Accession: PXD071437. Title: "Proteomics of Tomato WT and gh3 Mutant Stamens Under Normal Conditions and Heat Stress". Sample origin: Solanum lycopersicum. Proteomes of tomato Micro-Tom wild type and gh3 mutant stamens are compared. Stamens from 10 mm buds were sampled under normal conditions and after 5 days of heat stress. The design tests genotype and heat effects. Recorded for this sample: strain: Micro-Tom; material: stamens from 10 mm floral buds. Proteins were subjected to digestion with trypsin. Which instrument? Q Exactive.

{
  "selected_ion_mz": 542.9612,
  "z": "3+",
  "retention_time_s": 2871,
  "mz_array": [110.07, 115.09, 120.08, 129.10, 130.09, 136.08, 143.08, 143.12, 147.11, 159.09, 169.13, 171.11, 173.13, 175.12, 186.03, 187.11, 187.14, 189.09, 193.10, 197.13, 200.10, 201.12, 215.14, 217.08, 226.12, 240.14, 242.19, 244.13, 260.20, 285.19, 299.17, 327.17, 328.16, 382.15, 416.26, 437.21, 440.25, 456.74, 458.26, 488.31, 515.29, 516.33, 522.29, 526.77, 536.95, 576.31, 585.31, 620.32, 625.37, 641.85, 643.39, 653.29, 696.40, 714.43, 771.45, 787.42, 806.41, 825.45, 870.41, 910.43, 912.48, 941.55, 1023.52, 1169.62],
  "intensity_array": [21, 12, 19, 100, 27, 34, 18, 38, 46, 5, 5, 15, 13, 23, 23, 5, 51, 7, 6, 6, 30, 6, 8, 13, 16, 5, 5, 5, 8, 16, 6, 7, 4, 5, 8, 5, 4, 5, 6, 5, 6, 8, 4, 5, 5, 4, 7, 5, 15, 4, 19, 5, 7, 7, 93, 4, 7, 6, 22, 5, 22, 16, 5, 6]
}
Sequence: TDKIGSLSEAHEVLK
Certainty: 0.99
Not ruled out: none close
Mods: none
Formula: C70H119N19O25
Mass error: -0.4 ppm
Explained intensity: 37%
Protein match: Uncharacterized protein (LOC101252256, A0A3Q7J365)
Location: 214-228
Protein's organism: Solanum lycopersicum
Measured neutral mass: 1625.862 Da
Annotation:
mz,ion
110.07,imm H
129.10,y1-H2O
130.09,y1-NH3
147.11,y1
189.09,a2
217.08,b2
242.19,y2-H2O
260.20,y2
327.17,b3-H2O
437.21,internal-AHEV
440.25,b4-H2O
456.74,y8^2+
458.26,b4
488.31,y4
515.29,b5
536.95,p-H2O^3+
576.31,y11-H2O^2+
585.31,y11^2+
625.37,y5
641.85,y12^2+
696.40,y6
825.45,y7
912.48,y8
1169.62,y11
Probable second peptide in the scan: AAGIGAVQAVAR (2+), giving b2 143.08, y1 175.12, b3 200.10, y4 416.26, y6 643.39, y7 714.43, y8 771.45, y10 941.55